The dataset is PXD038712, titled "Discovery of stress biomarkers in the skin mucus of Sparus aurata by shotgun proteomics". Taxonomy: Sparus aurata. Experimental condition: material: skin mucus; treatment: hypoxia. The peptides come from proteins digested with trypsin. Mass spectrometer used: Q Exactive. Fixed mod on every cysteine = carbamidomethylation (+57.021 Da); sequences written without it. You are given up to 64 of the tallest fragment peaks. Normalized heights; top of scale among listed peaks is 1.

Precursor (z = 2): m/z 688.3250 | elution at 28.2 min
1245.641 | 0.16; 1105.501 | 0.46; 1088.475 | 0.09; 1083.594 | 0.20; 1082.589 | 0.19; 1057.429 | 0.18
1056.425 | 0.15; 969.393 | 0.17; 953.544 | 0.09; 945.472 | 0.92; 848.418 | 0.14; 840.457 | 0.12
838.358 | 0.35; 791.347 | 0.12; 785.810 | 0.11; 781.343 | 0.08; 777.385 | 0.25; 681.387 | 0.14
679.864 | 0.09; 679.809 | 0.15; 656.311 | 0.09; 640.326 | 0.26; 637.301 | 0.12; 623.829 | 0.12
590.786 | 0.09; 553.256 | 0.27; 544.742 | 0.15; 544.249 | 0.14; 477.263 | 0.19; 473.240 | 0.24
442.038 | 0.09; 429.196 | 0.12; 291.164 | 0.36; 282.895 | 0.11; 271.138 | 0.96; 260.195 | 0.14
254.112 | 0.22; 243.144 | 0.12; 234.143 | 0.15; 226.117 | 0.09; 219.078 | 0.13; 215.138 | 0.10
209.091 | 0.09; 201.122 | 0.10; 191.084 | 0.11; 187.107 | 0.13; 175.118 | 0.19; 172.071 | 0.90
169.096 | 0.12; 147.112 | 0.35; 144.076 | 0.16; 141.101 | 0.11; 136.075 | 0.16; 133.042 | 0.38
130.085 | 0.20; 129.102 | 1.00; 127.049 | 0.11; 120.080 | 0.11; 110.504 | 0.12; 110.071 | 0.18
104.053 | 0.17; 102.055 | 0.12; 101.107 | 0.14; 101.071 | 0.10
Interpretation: NGVCPAHYSVGSK, very strong, 99%
Chemical formula: C58H90N18O19S; Calculated mass: 1374.6350 Da; Mass error: +0.3 ppm; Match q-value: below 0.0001; Organism: Sparus aurata
Interpreted peaks:
y1	147.112
y2	234.143
y3	291.164
y5	477.263
y6	640.326
y7	777.385
y8	848.418
y9	945.472
y9²⁺	473.240
y10	1105.501
y10²⁺	553.256
b2	172.071
b3	271.138
y1-H2O	129.102
y1-NH3	130.085
y10-NH3	1088.475
y10-H2O²⁺	544.249
y10-NH3²⁺	544.742
b3-NH3	254.112
a2	144.076
a3	243.144
parent-NH3²⁺	679.809
int PA-CO	141.101
int PA	169.096
int SV	187.107
immonium K	101.107
immonium H	110.071
immonium C(cam)	133.042
immonium Y	136.075
Probable second peptide in the scan: MSVSMGSGSSSGSGR (2+), giving y1 175.118, b2 219.078, y9 781.343, y10 838.358, y11 969.393, y12 1056.425